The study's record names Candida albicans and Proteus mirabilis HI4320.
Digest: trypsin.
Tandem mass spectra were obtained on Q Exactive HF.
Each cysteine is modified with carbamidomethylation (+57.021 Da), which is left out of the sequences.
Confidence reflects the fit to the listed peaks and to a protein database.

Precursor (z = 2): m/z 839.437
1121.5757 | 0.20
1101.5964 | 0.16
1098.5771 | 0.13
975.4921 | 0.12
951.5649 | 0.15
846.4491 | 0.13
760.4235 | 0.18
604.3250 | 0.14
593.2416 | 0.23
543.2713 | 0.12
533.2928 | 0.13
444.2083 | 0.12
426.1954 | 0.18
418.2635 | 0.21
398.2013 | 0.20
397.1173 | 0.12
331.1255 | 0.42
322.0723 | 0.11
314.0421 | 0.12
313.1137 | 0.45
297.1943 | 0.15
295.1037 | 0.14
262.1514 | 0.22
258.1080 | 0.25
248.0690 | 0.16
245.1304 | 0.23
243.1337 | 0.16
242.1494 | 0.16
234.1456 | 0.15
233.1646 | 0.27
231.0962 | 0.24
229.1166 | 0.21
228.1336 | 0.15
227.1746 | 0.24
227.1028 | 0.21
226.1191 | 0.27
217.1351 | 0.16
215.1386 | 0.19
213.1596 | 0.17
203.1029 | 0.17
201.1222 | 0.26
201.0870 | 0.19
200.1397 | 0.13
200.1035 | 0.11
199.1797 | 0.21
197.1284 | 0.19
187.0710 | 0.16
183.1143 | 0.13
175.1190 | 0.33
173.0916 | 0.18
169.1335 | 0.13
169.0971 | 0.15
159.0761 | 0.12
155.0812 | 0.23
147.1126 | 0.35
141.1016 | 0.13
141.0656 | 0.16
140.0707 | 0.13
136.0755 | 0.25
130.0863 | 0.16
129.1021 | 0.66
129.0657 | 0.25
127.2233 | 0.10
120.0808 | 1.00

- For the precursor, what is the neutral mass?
  Take the m/z, subtract 1.00728, multiply what remains by 2, and you get 1676.859 Da.

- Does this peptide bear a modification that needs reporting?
  No, there is none to report.

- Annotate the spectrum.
  120.0808 [immonium F] | 129.1021 [y1-H2O] | 130.0863 [y1-NH3] | 147.1126 [y1] | 228.1336 [int. GVA] | 234.1456 [y2] | 258.1080 [int. ADA] | 313.1137 [b3-H2O] | 331.1255 [b3] | 418.2635 [y4] | 426.1954 [b4-H2O] | 444.2083 [b4] | 533.2928 [y5] | 604.3250 [y6] | 760.4235 [y8] | 975.4921 [b9] | 1121.5757 [y11]

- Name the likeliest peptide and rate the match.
  ESNLLFDVGVADALSK [0.99]